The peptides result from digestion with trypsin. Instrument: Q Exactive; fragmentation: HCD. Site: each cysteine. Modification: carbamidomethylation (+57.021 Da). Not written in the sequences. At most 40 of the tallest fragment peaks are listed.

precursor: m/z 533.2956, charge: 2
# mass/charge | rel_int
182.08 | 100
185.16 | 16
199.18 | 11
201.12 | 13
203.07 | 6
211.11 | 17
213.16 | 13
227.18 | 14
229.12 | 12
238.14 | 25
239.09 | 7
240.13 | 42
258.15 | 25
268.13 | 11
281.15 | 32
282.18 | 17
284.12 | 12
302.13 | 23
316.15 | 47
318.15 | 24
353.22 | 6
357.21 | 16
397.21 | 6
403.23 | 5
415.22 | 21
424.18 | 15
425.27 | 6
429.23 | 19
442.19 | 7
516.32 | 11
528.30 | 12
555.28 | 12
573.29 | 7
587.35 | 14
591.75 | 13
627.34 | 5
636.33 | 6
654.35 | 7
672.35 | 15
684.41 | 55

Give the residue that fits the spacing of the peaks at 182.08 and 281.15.
With a residue mass of 99.07, valine (V) matches the gap of 99.07.

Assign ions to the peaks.
  182.08 y1 +Y
  281.15 y2 +V
  258.15 b3 +GSL
  357.21 b4 +V
  672.35 b7 +SDL
  240.13 b3-H2O
  654.35 b7-H2O
  284.12 int VSD-H2O
  302.13 int VSD
  316.15 int SDL
  415.22 int LVSD
  429.23 int SDLI

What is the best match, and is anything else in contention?
#1 GSLVSDLIVY 0.99

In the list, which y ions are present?
y1 and y2.

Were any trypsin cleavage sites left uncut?
There are none.